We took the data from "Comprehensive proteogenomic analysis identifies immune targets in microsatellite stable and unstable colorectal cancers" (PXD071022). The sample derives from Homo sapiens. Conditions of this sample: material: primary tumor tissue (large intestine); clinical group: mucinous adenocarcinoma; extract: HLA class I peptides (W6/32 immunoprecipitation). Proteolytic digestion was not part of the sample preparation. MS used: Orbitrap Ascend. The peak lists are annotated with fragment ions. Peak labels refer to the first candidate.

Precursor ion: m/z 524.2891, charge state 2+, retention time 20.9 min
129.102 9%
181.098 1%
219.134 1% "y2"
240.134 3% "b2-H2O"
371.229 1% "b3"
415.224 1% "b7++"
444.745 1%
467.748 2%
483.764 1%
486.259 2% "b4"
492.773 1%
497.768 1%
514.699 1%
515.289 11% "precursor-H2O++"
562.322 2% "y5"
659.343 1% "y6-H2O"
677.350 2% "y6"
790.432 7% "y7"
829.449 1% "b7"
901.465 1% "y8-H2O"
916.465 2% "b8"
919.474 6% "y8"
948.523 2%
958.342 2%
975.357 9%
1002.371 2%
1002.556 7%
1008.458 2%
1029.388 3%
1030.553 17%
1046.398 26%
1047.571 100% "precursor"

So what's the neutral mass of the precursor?
With 1.00728 as the proton mass, (m/z − 1.00728) × 2 = 1046.564 Da.

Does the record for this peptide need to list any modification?
No, none.

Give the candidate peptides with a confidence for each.
KEIDKQSSL
Confidence in the match: confident

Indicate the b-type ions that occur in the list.
b3, b4, b7 and b8.

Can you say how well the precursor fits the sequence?
Expected m/z 524.2877; deviation +2.7 ppm.

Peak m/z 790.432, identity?
m/z 790.432 is due to y7, that is, the last 7 residues (IDKQSSL), charge 1+.

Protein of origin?
Trophinin (TRO, Q12816), residues 502 to 510.